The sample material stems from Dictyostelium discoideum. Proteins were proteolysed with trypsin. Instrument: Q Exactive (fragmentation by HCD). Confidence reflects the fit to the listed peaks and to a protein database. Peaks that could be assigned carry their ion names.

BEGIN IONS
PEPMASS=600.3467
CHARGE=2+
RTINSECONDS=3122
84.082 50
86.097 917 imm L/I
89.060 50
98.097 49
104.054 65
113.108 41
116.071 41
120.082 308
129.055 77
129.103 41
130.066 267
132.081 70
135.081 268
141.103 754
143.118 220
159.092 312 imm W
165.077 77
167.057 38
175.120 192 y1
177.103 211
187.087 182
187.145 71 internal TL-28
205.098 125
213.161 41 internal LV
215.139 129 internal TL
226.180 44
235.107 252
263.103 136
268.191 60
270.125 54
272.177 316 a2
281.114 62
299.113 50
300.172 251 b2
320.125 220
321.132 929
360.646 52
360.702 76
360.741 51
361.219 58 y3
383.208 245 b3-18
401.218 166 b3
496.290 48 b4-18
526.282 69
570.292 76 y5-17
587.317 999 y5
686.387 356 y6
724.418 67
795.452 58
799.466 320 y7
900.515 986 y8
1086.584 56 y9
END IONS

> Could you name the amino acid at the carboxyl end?
R = arginine.

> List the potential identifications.
IWTLVPESVR, 99%